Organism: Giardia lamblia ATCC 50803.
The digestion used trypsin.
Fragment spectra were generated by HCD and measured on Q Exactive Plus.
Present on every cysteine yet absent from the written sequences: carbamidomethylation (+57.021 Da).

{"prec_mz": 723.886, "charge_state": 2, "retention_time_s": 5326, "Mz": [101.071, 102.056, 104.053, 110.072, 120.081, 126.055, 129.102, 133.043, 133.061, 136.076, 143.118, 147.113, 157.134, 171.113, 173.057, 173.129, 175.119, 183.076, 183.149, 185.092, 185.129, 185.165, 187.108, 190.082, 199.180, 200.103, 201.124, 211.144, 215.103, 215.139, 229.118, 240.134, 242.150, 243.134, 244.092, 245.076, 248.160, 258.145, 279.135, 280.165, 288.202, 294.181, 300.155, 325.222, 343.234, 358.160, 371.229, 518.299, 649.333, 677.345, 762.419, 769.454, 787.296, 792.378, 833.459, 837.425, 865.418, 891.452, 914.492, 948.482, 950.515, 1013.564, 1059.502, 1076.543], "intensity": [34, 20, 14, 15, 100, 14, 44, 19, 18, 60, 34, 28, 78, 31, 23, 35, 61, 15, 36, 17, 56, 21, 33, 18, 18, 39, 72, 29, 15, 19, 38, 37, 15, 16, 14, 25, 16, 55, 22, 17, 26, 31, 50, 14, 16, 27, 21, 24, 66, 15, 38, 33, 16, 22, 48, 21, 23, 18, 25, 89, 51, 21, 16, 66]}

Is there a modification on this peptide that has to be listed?
None.

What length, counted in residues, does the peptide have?
13 residues long.

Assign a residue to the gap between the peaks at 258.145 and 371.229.
The distance between the peaks is 113.084, which fits the residue mass of leucine or isoleucine (L/I), 113.084.

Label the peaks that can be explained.
175.119	y(1)
288.202	y(2)
649.333	y(5)
762.419	y(6)
833.459	y(7)
948.482	y(8)
1076.543	y(9)
171.113	b(2)
258.145	b(3)
371.229	b(4)
240.134	b(3)-18
143.118	a(2)
343.234	a(4)
300.155	int(DAI)
101.071	Q immonium
102.056	E immonium
104.053	M immonium

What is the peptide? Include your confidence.
LGSLQDAIMTEIR (near certain)

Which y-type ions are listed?
y1, y2, y5, y6, y7, y8 and y9.